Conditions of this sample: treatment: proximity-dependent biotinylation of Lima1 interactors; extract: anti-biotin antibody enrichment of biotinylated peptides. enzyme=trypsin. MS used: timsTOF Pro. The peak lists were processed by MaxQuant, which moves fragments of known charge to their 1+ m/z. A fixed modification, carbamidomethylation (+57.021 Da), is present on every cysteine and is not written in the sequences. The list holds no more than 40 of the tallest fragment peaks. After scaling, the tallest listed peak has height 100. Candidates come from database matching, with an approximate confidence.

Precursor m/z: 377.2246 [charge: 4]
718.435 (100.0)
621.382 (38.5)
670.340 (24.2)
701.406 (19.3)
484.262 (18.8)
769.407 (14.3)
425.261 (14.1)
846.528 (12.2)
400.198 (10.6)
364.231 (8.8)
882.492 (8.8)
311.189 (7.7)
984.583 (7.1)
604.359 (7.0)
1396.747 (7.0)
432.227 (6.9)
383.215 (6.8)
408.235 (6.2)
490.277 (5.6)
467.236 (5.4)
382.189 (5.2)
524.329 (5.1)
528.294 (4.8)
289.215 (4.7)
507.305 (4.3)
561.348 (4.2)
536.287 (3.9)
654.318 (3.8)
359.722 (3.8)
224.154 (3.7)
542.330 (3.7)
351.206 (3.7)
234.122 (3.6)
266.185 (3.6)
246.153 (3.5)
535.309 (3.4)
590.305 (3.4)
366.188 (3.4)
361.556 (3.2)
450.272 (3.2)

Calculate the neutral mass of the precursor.
1504.869 Da, calculated as (m/z − 1.00728) × 4.

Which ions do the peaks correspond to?
ion	m/z
y(6)-NH3 2+	351.206
y(6) 2+	359.722
y(9) 3+	361.556
internal YVH	400.198
y(3)-NH3	408.235
y(3)	425.261
y(4)-NH3	507.305
y(4)	524.329
internal YVHK	528.294
y(5)-NH3	604.359
y(5)	621.382
y(6)-NH3	701.406
y(6)	718.435
y(7)	846.528

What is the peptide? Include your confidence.
1) FIYVHKPPVHIR 99%

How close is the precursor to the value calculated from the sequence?
Compared with the calculated m/z (377.2239), the error amounts to +1.7 ppm.

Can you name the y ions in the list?
y3, y4, y5, y6, y7 and y9.

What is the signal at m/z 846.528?
The annotation at m/z 846.528 is y(7), which stands for the last 7 residues (KPPVHIR), charge 1+.